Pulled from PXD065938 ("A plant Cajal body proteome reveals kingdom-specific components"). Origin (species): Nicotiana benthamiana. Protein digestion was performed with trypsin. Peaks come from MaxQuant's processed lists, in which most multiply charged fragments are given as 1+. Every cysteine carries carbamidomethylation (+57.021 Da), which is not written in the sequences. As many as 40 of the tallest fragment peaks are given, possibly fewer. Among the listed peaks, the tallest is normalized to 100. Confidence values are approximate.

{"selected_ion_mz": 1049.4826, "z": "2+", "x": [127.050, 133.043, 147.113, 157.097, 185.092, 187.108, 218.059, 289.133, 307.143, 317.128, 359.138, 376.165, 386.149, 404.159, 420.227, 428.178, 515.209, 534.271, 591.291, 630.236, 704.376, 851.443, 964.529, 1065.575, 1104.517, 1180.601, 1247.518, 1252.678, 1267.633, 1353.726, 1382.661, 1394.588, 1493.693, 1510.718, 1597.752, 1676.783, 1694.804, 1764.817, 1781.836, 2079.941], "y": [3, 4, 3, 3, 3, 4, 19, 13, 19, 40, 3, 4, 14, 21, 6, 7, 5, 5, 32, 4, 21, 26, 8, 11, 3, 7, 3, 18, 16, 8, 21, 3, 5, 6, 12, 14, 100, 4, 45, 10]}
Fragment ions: 133.043 a1 | 147.113 y1 | 157.097 internal-GV | 185.092 internal-SP | 187.108 internal-VS | 218.059 b2 | 289.133 a3 | 307.143 y2 | 317.128 b3 | 376.165 a4 | 386.149 b4-H2O | 404.159 b4 | 420.227 y3 | 428.178 internal-PSQD | 515.209 internal-PSQDS | 534.271 y4 | 591.291 y5 | 630.236 internal-PSQDSD | 704.376 y6 | 851.443 y7 | 964.529 y8 | 1065.575 y9 | 1180.601 y10 | 1247.518 b12 | 1267.633 y11 | 1382.661 y12 | 1394.588 b13 | 1493.693 y13-NH3 | 1510.718 y13 | 1597.752 y14 | 1676.783 y15-H2O | 1694.804 y15 | 1764.817 y16-NH3 | 1781.836 y16
First choice: CGVSPSQDSDTLFLGNICK, confident, 99%
PTMs: only the fixed ones; Calculated mass: 2096.9507 Da; Error: -0.0 ppm; Bonds covered: 17 of 18; Measured neutral mass: 2096.951 Da